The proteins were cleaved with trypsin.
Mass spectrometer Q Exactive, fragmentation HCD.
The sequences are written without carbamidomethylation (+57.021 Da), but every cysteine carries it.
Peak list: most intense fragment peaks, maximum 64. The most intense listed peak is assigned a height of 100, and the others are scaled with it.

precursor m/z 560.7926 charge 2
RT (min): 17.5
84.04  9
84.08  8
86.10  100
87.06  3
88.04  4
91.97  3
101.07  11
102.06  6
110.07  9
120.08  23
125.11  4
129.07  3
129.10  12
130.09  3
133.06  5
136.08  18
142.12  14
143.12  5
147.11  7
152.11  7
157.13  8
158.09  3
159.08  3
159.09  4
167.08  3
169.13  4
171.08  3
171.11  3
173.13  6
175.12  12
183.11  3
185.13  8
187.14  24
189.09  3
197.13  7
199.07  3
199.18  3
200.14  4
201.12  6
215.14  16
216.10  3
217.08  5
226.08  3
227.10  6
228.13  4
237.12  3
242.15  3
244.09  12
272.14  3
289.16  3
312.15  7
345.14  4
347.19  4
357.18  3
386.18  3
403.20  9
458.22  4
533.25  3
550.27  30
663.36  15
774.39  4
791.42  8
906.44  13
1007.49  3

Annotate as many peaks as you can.
y1	175.12
y2	289.16
y3	403.20
y4	550.27
y5	663.36
y6	791.42
y7	906.44
y8	1007.49
b2	215.14
b4	458.22
y1-NH3	158.09
y2-NH3	272.14
y3-NH3	386.18
y4-NH3	533.25
y6-NH3	774.39
b2-H2O	197.13
b3-H2O	312.15
a2	187.14
int. TD-CO	189.09
int. TD-H2O	199.07
int. DQ-CO	216.10
int. TD	217.08
int. QI	242.15
int. DQ	244.09
int. TDQ	345.14
int. DQI	357.18
imm(Q-NH3)	84.04
imm(L/I)	86.10
imm(N)	87.06
imm(D)	88.04
imm(Q)	101.07
imm(F)	120.08

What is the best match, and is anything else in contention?
  LTDQIFNNR, firm, 99%

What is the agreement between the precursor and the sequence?
Calc. m/z 560.7909, error +3.0 ppm.

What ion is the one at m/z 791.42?
At m/z 791.42 the ion is y6, which denotes the last 6 residues (QIFNNR), charge 1+.

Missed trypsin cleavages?
No site was missed.

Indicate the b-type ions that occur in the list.
b2 and b4.